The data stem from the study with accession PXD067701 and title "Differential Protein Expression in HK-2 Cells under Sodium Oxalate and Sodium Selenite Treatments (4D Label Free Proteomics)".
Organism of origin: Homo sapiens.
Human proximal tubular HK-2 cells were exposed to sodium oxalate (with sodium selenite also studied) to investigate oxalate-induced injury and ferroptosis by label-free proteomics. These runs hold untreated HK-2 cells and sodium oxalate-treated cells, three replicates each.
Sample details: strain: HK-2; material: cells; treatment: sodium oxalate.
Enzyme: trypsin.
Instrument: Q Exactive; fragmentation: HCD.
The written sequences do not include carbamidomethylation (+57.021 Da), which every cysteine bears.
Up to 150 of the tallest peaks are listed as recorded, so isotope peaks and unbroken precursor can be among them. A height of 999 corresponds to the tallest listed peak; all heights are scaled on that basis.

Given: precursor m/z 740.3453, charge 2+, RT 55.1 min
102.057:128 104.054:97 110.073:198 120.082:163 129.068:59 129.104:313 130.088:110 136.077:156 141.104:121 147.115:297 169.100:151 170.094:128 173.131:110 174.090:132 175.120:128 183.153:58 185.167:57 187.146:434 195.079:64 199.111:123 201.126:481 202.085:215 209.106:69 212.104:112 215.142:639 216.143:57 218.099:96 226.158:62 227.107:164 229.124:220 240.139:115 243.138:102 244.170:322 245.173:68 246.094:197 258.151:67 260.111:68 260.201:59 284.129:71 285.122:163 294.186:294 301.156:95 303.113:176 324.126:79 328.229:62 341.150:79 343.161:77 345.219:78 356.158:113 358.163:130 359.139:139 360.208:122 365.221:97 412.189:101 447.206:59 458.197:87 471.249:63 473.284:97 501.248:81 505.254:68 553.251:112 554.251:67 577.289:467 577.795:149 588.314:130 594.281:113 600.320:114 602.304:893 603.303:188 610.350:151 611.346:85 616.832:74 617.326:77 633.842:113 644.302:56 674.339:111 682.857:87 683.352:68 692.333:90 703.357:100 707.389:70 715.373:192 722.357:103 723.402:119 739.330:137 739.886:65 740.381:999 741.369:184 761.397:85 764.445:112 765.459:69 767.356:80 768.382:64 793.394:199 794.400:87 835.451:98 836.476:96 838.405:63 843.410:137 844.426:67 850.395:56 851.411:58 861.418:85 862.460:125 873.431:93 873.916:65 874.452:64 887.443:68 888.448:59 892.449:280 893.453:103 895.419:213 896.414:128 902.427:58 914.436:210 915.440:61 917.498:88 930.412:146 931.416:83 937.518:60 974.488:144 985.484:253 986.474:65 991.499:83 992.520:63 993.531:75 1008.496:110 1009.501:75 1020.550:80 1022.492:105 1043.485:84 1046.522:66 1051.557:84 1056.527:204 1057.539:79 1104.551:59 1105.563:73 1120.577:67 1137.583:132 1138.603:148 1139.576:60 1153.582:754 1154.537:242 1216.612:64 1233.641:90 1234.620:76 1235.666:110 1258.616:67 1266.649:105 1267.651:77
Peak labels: 120.082 imm(F), 129.104 y1-H2O, 130.088 y1-NH3, 147.115 y1, 201.126 a2, 226.158 y2-H2O, 229.124 b2, 244.170 y2, 245.173 y2 13C, 343.161 b3, 345.219 y3, 458.197 b4, 505.254 y4, 602.304 y5, 603.303 y5 13C, 715.373 y6, 862.460 y7, 1022.492 y8
Best candidate: DLNDCFIPCTPK - confident
Modified residues: only the fixed ones
Chemical formula: C63H98N16O21S2
Monoisotopic mass: 1478.6534 Da
Bonds covered: 10 of 11
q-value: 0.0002
Protein match: C-1-tetrahydrofolate synthase, cytoplasmic (MTHFD1, P11586)
Neutral mass: 1478.676 Da
Termini: one end was not made by the enzyme
Residues the ladder does not order: D1-L2